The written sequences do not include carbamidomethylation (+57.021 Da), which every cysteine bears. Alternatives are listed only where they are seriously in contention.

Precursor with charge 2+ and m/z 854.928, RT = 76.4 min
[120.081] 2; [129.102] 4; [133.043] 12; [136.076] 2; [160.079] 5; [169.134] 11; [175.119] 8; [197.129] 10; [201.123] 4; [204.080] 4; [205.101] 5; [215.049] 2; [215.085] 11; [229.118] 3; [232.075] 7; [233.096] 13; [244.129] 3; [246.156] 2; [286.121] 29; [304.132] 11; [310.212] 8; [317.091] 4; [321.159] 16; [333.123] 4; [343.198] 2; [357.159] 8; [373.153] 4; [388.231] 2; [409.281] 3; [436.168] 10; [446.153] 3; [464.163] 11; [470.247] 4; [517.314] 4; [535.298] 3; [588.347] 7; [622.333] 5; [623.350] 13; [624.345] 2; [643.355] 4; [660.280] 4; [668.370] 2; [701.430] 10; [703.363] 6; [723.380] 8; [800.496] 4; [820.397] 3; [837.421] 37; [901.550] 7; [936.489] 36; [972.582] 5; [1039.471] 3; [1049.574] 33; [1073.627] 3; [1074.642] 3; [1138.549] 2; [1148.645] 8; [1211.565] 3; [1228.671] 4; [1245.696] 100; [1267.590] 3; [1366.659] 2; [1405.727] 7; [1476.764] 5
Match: MTACPVLVNTSFNVR
Reliability: 0.99
Order not shown by the fragments: M1-T2, N13-V14
Peaks accounted for: 120.081 is imm(F) | 133.043 is imm(C(cam)) | 169.134 is PV-CO internal | 175.119 is y1 | 197.129 is PV internal | 204.080 is AC-CO internal | 205.101 is a2 | 215.085 is b2-H2O | 232.075 is AC internal | 233.096 is b2 | 286.121 is b3-H2O | 304.132 is b3 | 310.212 is PVL internal | 333.123 is TAC internal | 357.159 is CPV internal | 388.231 is y3 | 409.281 is PVLV internal | 436.168 is a4 | 446.153 is b4-H2O | 464.163 is b4 | 470.247 is CPVL internal | 535.298 is y4 | 622.333 is y5 | 623.350 is y11++ | 660.280 is b6 | 703.363 is y12++ | 723.380 is y6 | 820.397 is y7-NH3 | 837.421 is y7 | 936.489 is y8 | 1049.574 is y9 | 1148.645 is y10 | 1228.671 is y11-NH3 | 1245.696 is y11 | 1405.727 is y12 | 1476.764 is y13

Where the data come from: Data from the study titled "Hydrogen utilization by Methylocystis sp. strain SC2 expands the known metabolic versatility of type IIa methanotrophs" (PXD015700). Species: Methylocystis hydrogenophila. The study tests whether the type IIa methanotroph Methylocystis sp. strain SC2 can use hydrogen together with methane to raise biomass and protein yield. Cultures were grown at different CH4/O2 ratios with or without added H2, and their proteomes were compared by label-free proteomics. Sample details: strain: SC2; material: cells. Proteins were proteolysed with trypsin. Instrument used: Q Exactive.